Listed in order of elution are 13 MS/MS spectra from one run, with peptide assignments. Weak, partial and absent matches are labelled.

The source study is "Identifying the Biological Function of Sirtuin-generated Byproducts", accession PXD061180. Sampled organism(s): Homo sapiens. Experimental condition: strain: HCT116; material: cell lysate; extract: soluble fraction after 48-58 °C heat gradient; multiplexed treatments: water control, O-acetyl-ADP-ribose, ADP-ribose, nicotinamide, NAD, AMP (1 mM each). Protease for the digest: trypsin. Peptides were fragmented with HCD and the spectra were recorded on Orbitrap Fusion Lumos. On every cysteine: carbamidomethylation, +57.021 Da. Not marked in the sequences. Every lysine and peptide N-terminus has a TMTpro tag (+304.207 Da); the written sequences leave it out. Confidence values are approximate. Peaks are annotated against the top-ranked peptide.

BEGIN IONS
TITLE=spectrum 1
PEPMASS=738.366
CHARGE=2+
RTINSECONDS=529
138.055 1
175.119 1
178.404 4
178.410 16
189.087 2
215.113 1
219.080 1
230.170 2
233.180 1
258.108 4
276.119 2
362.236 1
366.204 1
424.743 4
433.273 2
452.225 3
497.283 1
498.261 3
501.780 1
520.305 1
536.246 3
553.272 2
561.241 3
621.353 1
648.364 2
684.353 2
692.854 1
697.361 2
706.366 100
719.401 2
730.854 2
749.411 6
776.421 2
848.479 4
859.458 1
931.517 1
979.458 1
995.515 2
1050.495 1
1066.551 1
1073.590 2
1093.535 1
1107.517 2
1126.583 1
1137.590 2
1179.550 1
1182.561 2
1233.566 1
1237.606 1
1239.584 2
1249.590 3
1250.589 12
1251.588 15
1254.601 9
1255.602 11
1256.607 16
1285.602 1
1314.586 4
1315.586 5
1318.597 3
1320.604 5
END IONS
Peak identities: y1 +R at 175.119, y4 +GYG at 452.225, y5 +T at 553.272, b1 +G at 362.236, b2 +A at 433.273, b3 +S at 520.305, b4 +Q at 648.364, b5 +A at 719.401, b6 +G at 776.421, y2-NH3 at 215.113, y5-NH3 at 536.246, y10-CH4SO at 979.458, y11-CH4SO at 1050.495, b7-CH4SO at 859.458, b11-CH4SO at 1237.606, prec-CH4SO²⁺ at 706.366
Putative IDs:
* GASQAGM[+15.9949]TGYGR, 0.90
Explained intensity: 43%; Backbone bonds with an ion: 9 of 11; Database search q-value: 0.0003; Protein match: Transgelin (TAGLN, Q01995)

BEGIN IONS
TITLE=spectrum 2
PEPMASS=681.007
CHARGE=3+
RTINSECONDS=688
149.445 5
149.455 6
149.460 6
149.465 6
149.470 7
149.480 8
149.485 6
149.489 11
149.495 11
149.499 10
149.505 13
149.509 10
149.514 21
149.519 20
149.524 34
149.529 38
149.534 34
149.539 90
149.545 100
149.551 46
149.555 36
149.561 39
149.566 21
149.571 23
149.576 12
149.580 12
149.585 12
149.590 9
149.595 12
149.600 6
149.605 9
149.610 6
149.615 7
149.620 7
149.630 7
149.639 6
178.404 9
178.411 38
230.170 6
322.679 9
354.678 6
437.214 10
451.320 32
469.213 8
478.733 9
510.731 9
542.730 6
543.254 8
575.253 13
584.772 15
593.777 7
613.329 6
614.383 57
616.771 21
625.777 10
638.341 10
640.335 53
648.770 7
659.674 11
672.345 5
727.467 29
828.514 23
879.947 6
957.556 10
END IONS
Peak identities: y1 +K at 451.320, y2 +Y at 614.383, y3 +L at 727.467, y4 +T at 828.514, y5 +E at 957.556, b5²⁺ at 469.213, b6²⁺ +M[+15.9949] at 542.730, b8-H2O²⁺ at 648.770, prec-CH4SO³⁺ at 659.674
Putative IDs:
* M[+31.9898]MHSNM[+15.9949]ETLYK, 0.55
* MM[+31.9898]HSNM[+15.9949]ETLYK, 0.25
* M[+31.9898]M[+15.9949]HSNMETLYK, 0.10
Protein match: Protein diaphanous homolog 1 (DIAPH1, O60610)

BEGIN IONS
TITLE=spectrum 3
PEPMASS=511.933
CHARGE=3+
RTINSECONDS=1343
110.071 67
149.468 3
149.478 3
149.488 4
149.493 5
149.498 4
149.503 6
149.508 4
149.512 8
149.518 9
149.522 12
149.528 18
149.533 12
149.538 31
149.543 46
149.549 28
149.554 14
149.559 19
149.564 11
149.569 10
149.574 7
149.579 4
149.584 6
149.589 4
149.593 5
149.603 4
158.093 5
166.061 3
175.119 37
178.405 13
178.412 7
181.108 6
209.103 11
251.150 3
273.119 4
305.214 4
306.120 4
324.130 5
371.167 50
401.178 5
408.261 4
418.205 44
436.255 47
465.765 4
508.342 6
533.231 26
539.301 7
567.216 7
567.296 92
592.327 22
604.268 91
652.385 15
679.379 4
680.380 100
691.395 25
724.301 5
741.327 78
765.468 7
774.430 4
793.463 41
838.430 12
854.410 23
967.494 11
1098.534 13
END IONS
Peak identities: y1 +R at 175.119, y3 +QD at 418.205, y4 +D at 533.231, y5 +A at 604.268, y6 +H at 741.327, y6²⁺ at 371.167, y7 +I at 854.410, y8 +L at 967.494, y9 +M at 1098.534, b1 +M at 436.255, b2 +M at 567.296, b3 +L at 680.380, b4 +I at 793.463, b5²⁺ +H at 465.765, y1-NH3 at 158.093, y2-NH3 at 273.119, y3-NH3 at 401.178, y6-NH3 at 724.301, a1 at 408.261, a2 at 539.301, a3 at 652.385, a4 at 765.468, int. HA-CO at 181.108, int. HA at 209.103, int. IH at 251.150, int. HAD at 324.130, imm. H at 110.071, cleaved tag at 305.214
Putative IDs:
* MMLIHADQDR, 0.99
Explained intensity: 68%; Backbone bonds with an ion: 8 of 9; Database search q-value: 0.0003; Protein match: Coatomer subunit beta (COPB1, P53618); Termini: one end was not made by the enzyme

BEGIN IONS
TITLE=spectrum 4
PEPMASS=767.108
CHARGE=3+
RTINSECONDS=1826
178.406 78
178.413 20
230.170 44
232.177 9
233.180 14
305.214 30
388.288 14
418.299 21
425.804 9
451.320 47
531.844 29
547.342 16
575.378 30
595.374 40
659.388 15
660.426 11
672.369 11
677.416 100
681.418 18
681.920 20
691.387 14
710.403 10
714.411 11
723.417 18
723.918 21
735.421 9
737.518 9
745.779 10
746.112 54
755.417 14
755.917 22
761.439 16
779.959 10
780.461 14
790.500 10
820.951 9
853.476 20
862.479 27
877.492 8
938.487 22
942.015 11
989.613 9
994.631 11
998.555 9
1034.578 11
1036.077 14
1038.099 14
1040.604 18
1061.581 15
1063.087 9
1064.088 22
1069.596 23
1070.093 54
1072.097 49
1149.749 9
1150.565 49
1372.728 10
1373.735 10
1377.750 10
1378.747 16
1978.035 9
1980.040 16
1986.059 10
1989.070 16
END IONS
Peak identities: y1 +K at 451.320, y3 +GS at 595.374, y4 +D at 710.403, y6 +NN at 938.487, y8 +PD at 1150.565, b1 +L at 418.299, b2 +E at 547.342, b3 +L at 660.426, b5 +GK at 1149.749, b5²⁺ at 575.378, b7²⁺ +PD at 681.418, prec-NH3³⁺ at 761.439, cleaved tag at 305.214, b7²⁺ M+1 at 681.920
Putative IDs:
* LELGKPDNNDGSK, 0.99
Explained intensity: 25%; Backbone bonds with an ion: 8 of 12; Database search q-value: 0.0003; Protein match: E3 ubiquitin-protein ligase UBR5 (UBR5, O95071)

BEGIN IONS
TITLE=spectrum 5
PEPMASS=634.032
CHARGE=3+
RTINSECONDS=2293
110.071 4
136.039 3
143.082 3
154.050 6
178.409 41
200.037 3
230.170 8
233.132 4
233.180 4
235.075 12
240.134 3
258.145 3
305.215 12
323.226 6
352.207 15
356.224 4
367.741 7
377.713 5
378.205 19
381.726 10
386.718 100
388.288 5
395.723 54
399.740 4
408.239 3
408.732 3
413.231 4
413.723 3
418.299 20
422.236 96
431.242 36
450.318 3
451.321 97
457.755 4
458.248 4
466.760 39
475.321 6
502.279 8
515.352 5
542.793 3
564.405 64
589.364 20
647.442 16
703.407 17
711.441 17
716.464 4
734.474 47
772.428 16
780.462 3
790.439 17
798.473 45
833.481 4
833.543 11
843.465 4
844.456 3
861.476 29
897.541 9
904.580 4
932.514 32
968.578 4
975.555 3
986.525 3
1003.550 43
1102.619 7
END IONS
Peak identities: y1 +K at 451.321, y2 +L at 564.405, y3 +M[+15.9949] at 711.441, y3²⁺ at 356.224, y4 +S at 798.473, y4²⁺ at 399.740, y5 +V at 897.541, y6 +A at 968.578, b1 +I at 418.299, b2 +G at 475.321, b3 +N at 589.364, b4 +N at 703.407, b5 +S at 790.439, b6 +A at 861.476, b7 +A at 932.514, b8 +A at 1003.550, b9 +V at 1102.619, y3-CH4SO at 647.442, y4-CH4SO at 734.474, y4-H2O at 780.462, y4-CH4SO²⁺ at 367.741, y5-CH4SO at 833.543, y6-CH4SO at 904.580, b5-H2O at 772.428, b6-H2O at 843.465, b6-NH3 at 844.456, b8-NH3 at 986.525, a6 at 833.481, a8 at 975.555, int. AA at 143.082, int. SM[+15.9949] at 235.075, int. AVS-H2O at 240.134, int. AVS at 258.145, cleaved tag at 305.215
Putative IDs:
* IGNNSAAAVSM[+15.9949]LK, 0.99
Explained intensity: 54%; Backbone bonds with an ion: 12 of 12; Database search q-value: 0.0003; Protein match: Proteasome subunit alpha type-4 (PSMA4, P25789); Termini: one end was not made by the enzyme

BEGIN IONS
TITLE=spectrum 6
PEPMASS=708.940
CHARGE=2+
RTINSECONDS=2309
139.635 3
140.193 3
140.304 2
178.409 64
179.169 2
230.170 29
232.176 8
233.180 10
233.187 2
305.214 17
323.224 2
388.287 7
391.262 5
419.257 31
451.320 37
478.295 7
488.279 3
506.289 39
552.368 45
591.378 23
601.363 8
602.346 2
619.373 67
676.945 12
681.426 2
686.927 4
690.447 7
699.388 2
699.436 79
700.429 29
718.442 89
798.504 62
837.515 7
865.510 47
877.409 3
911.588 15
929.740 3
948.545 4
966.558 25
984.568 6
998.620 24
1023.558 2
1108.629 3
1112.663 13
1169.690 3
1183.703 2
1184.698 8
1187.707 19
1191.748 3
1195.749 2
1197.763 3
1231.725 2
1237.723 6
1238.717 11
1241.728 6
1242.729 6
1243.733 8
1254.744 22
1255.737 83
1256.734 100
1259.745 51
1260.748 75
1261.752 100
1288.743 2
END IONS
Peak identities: y1 +K at 451.320, y2 +T at 552.368, y3 +F at 699.436, y4 +V at 798.504, y5 +I at 911.588, y6 +S at 998.620, b1 +N at 419.257, b2 +S at 506.289, b3 +I at 619.373, b4 +V at 718.442, b5 +F at 865.510, b6 +T at 966.558, y3-H2O at 681.426, b2-H2O at 488.279, b3-H2O at 601.363, b3-NH3 at 602.346, b6-H2O at 948.545, a1 at 391.262, a2 at 478.295, a3 at 591.378, a4 at 690.447, a5 at 837.515, prec-NH3²⁺ at 700.429, cleaved tag at 305.214
Putative IDs:
* NSIVFTK, 0.99
Explained intensity: 49%; Backbone bonds with an ion: 6 of 6; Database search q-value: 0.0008; Protein match: Glucose-6-phosphate isomerase (GPI, P06744); Termini: one end was not made by the enzyme

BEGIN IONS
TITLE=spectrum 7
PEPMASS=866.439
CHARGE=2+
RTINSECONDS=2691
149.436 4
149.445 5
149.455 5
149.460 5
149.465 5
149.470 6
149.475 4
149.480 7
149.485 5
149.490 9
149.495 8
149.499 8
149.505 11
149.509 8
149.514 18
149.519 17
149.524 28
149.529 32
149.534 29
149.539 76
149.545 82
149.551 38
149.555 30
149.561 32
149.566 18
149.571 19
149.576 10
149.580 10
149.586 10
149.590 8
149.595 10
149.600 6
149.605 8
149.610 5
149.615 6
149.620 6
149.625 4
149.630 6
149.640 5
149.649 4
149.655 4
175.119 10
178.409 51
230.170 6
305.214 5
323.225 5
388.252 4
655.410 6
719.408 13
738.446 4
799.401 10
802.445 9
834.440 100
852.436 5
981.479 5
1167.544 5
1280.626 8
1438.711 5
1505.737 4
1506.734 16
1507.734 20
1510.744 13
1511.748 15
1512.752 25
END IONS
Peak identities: y1 +R at 175.119, y6 at 852.436, y7 +E at 981.479, y9 +GE at 1167.544, y10 +L at 1280.626, prec-CH4SO²⁺ at 834.440, cleaved tag at 305.214
Putative IDs:
* M[+15.9949]LGEENTYLWR, 0.75

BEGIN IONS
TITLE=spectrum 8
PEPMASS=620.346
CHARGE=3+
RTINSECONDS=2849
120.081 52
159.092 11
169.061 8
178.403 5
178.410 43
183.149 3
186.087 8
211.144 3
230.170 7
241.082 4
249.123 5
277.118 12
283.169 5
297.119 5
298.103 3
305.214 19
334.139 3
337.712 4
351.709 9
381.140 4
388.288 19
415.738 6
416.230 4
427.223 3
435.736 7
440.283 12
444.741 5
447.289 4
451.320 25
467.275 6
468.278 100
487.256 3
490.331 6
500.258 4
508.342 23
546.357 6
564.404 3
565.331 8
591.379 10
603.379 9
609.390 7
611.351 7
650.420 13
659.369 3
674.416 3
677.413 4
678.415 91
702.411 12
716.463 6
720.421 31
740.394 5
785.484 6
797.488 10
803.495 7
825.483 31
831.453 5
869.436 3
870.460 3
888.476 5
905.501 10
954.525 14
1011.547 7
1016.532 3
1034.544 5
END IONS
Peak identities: y1 +K at 451.320, y2 +G at 508.342, y3 +T at 609.390, y4 +E[-18.0106] at 720.421, y6 +GQ at 905.501, y7 +E at 1034.544, b1 +Y at 468.278, b2 +P at 565.331, b3 +L at 678.415, b4 +F at 825.483, b5 +E at 954.525, b6 +G at 1011.547, y2-H2O at 490.331, y3-H2O at 591.379, y4-H2O at 702.411, y4-H2O²⁺ at 351.709, y5-NH3 at 831.453, y5-H2O²⁺ at 415.738, y5-NH3²⁺ at 416.230, y6-NH3 at 888.476, y6-NH3²⁺ at 444.741, y7-H2O at 1016.532, a1 at 440.283, a3 at 650.420, a4 at 797.488, int. PL-CO at 183.149, int. GQ at 186.087, int. PL at 211.144, int. FE-CO at 249.123, int. FE at 277.118, int. GQE[-18.0106] at 297.119, int. FEG at 334.139, int. PLFE at 487.256, imm. F at 120.081, cleaved tag at 305.214
Putative IDs:
* YPLFEGQE[-18.0106]TGK, 0.75
* YPLFEGQET[-18.0106]GK, 0.15
Protein match: Glycine--tRNA ligase (GARS1, P41250)

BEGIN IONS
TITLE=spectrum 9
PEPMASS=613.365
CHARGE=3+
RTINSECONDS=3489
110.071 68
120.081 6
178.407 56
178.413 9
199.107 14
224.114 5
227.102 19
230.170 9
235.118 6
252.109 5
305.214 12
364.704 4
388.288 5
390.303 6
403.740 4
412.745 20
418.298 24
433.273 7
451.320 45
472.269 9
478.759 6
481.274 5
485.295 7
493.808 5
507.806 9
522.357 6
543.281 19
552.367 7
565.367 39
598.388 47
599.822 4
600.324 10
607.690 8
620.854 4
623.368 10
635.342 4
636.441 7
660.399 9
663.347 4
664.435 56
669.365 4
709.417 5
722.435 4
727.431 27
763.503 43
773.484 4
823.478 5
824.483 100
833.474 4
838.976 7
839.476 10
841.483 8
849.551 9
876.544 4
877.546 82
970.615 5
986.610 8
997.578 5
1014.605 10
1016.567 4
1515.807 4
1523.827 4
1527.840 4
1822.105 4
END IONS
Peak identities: y1 +K at 451.320, y3 +GD at 623.368, y4 +V at 722.435, b1 +Q at 433.273, b3 +LN at 660.399, b4 +L at 773.484, b6 +EN at 1016.567, cleaved tag at 305.214
Putative IDs:
* QLNLENVVGDK selected as M+1, 0.65

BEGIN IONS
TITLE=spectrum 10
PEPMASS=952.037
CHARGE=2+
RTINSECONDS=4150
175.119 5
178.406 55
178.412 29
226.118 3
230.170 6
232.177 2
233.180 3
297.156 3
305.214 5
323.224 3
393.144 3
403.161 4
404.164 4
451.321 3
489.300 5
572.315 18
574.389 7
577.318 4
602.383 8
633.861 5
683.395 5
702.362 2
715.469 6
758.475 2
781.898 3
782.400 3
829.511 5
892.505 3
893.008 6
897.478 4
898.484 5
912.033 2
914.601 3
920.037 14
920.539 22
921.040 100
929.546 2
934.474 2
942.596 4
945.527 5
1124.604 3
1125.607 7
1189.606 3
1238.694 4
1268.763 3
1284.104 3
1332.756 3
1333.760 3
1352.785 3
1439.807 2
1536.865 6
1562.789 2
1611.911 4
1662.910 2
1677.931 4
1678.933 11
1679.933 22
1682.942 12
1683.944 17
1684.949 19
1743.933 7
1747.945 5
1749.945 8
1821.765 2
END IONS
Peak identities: y1 +R at 175.119, y5 at 572.315, b2 +PS at 489.300, b3 +L at 602.383, b4 +I at 715.469, b5 +N at 829.511, b6 +I at 942.596, y8-CH4SO at 897.478, y10-CH4SO at 1124.604, a3 at 574.389, a6 at 914.601, prec-CH4SO²⁺ at 920.037, cleaved tag at 305.214, prec-CH4SO²⁺ M+1 at 920.539
Putative IDs:
* PSLINIM[+15.9949]IEPQATR, 0.80

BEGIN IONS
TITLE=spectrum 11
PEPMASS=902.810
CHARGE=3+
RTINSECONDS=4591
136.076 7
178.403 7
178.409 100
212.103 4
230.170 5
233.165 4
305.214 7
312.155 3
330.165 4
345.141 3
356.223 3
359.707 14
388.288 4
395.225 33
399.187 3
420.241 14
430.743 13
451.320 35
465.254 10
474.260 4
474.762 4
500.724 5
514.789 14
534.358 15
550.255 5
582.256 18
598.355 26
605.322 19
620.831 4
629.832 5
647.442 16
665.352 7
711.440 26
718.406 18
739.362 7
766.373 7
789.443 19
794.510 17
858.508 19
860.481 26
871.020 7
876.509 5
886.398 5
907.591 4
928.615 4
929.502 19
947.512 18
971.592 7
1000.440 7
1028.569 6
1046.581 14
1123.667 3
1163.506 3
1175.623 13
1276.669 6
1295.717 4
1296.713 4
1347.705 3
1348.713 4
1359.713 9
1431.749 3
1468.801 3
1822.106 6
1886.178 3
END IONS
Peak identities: y1 +K at 451.320, y2 +M[+15.9949] at 598.355, y3 +L at 711.440, y3²⁺ at 356.223, y4 +F at 858.508, y5 +L at 971.592, y9 at 1359.713, b1 +N[+0.9840] at 420.241, b3 +GQ at 605.322, b4 +L at 718.406, b5 +A at 789.443, b6 +A at 860.481, b7 +S at 947.512, b8 +V at 1046.581, b9 +E at 1175.623, b10 +T at 1276.669, b11 +A at 1347.705, y2-CH4SO at 534.358, y3-CH4SO at 647.442, y4-CH4SO at 794.510, y5-CH4SO at 907.591, y7-CH4SO at 1123.667, y9-CH4SO at 1295.717, b7-H2O at 929.502, b8-H2O at 1028.569, int. VET-H2O at 312.155, int. VET at 330.165, int. TAGD at 345.141, cleaved tag at 305.214, y9-CH4SO M+1 at 1296.713, b11 M+1 at 1348.713
Putative IDs:
* N[+0.9840]GQLAASVETAGDSELFLM[+15.9949]K, 0.99
Explained intensity: 54%; Backbone bonds with an ion: 15 of 19; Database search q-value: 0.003; Protein match: Fascin (FSCN1, Q16658)

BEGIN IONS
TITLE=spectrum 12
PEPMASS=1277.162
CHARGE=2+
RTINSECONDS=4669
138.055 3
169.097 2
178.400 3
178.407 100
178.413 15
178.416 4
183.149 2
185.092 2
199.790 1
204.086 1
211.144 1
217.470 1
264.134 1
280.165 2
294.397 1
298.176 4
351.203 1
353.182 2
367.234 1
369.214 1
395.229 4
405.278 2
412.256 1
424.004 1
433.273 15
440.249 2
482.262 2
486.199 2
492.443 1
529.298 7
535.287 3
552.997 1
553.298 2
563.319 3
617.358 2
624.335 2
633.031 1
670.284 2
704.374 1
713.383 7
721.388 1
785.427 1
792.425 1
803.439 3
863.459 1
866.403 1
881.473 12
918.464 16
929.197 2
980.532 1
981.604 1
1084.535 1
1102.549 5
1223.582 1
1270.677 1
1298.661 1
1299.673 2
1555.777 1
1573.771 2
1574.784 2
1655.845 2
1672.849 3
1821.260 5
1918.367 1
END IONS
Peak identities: y6 at 529.298, y8 +PS at 713.383, y10 +PA at 881.473, b1 +Q at 433.273, b3 +PS at 617.358, b4 +W at 803.439, b5 +D at 918.464, b7 +PS at 1102.549, b9 +PV at 1298.661, b12 +SST at 1573.771, b13 +V at 1672.849, y10-H2O at 863.459, b4-H2O at 785.427, b7-H2O at 1084.535, b12-H2O at 1555.777, a1 at 405.278, a9 at 1270.677, int. TVP-H2O at 280.165, int. TVP at 298.176, int. PAPS at 353.182, int. TVPA at 369.214, int. PSPL at 395.229, int. PLSAA at 440.249, int. PSPLS at 482.262, int. PSWD at 486.199, int. PSPLSA at 553.298, int. PAPSPL at 563.319, int. PSWDPS at 670.284, b12 M+1 at 1574.784
Putative IDs:
* QPSWDPSPVSSTVPAPSPLSAAA, 0.90
Explained intensity: 39%; Backbone bonds with an ion: 10 of 22; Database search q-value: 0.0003; Protein match: Reticulon-4 (RTN4, Q9NQC3); Termini: one end was not made by the enzyme

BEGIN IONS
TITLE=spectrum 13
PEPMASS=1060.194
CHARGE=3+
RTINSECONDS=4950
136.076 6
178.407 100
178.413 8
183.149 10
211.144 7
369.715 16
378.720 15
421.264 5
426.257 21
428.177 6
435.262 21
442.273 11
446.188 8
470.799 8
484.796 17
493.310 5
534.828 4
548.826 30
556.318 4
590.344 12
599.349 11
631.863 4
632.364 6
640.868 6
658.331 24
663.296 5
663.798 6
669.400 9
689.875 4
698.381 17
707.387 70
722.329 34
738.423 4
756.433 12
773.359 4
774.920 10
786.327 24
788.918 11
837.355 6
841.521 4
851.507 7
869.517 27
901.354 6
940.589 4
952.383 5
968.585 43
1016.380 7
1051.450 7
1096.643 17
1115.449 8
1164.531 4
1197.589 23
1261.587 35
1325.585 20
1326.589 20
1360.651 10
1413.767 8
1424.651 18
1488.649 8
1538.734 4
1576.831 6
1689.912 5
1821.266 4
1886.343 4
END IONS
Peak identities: b1 +H at 442.273, b3 +GG at 556.318, b4 +L at 669.400, b5 +S at 756.433, b5²⁺ at 378.720, b6 +L at 869.517, b6²⁺ at 435.262, b7 +V at 968.585, b7²⁺ at 484.796, b8 +Q at 1096.643, b8²⁺ at 548.826, b9²⁺ +T at 599.349, b11 +TD at 1413.767, b11²⁺ at 707.387, b5-H2O at 738.423, b5-H2O²⁺ at 369.715, b6-H2O at 851.507, b6-H2O²⁺ at 426.257, b9-H2O²⁺ at 590.344, b10-H2O²⁺ at 640.868, b11-H2O²⁺ at 698.381, a6 at 841.521, a7 at 940.589, int. PL-CO at 183.149, int. PL at 211.144, int. QTTD at 446.188, imm. Y at 136.076
Putative IDs:
* HGGLSLVQTTDFFYPLVEDPYMMGR selected as M+1, 0.90
Explained intensity: 47%; Backbone bonds with an ion: 9 of 24; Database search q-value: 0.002; Protein match: Selenide, water dikinase 2 (SEPHS2, Q99611)